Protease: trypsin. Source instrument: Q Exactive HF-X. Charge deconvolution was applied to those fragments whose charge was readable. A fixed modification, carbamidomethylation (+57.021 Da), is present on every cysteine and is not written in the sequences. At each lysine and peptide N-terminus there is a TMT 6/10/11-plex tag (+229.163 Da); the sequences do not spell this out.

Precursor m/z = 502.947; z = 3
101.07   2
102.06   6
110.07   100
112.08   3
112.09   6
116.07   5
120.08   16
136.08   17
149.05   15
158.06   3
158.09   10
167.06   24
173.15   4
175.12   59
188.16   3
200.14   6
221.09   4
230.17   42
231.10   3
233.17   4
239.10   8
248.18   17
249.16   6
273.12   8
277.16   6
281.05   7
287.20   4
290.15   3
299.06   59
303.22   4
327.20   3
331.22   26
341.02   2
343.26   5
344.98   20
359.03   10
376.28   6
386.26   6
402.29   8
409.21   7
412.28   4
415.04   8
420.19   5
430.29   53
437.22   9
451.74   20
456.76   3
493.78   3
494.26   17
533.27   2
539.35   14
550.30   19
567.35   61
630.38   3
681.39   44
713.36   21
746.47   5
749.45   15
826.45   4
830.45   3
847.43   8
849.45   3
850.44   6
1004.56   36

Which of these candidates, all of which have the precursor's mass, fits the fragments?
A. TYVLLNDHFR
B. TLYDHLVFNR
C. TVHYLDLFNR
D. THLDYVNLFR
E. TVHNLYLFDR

Result: E, TVHNLYLFDR. Matched b and y ion counts: 2 for A, 2 for B, 4 for C, 2 for D and 10 for E.

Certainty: 99%
Matched peaks: {"110.07": "H immonium", "112.09": "R-NH3 immonium", "120.08": "F immonium", "136.08": "Y immonium", "158.09": "y(1)-NH3", "175.12": "y(1)", "230.17": "whole tag", "249.16": "internal LY-CO", "273.12": "y(2)-NH3", "277.16": "internal LY", "290.15": "y(2)", "303.22": "a(1)", "331.22": "b(1)", "402.29": "a(2)", "412.28": "b(2)-H2O", "420.19": "y(3)-NH3", "430.29": "b(2)", "437.22": "y(3)", "533.27": "y(4)-NH3", "539.35": "a(3)", "550.30": "y(4)", "567.35": "b(3)", "681.39": "b(4)", "713.36": "y(5)", "826.45": "y(6)"}